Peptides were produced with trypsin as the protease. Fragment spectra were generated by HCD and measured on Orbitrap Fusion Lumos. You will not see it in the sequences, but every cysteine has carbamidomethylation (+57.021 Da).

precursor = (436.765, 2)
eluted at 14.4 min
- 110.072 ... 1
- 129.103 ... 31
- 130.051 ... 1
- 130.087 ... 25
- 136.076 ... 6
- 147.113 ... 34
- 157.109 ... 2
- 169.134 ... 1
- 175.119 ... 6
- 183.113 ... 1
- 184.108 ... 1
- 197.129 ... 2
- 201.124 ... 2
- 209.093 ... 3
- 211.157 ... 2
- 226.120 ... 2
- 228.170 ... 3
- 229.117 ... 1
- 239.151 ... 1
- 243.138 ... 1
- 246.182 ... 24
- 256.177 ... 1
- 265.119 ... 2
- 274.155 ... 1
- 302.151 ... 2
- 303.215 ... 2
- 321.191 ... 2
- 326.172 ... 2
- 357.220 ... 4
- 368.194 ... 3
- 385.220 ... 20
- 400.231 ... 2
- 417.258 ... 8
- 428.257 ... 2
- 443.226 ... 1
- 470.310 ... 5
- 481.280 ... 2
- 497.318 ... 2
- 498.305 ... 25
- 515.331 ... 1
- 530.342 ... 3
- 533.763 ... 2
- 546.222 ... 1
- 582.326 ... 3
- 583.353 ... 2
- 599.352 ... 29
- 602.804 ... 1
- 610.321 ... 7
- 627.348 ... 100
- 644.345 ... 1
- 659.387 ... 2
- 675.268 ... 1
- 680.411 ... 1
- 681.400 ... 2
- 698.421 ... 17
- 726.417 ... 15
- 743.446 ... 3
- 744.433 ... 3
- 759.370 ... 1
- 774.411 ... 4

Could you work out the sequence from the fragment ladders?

Precursor m/z 436.765, charge 2+, neutral mass 871.515 Da.

b series, read from the N-terminus, beginning at a proton (1.007):
b2 256.177: +255.170 = possibly R + V (order not shown)
b3 385.220: +129.043 = E
b4 498.305: +113.085 = L/I
b5 627.348: +129.043 = E
b6 726.417: +99.069 = V
Gap from the last b ion to MH+ - H2O: 128.10 = K

That gives {255.170}ELEVK; these steps do not settle the rest. I and L are not distinguished.

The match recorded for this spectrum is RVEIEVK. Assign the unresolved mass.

255.170 Da is RV, whose residues add up to 255.170.
Calculated mass 871.513 Da; observed 871.515 Da.

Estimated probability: 99%
Assigned peaks: 129.103 = y1-H2O; 130.087 = y1-NH3; 147.113 = y1; 201.124 = internal VE-CO; 228.170 = y2-H2O; 229.117 = internal VE; 239.151 = b2-NH3; 246.182 = y2; 256.177 = b2; 368.194 = b3-NH3; 385.220 = b3; 470.310 = a4; 481.280 = b4-NH3; 498.305 = b4; 599.352 = a5; 610.321 = b5-NH3; 627.348 = b5; 698.421 = a6; 726.417 = b6
Another precursor seems to contribute: NKYEDEINKR, 3+, precursor 436.89. Ions: 175.119 = y1; 303.215 = y2; 417.258 = y3; 530.342 = y4; 659.387 = y5; 774.411 = y6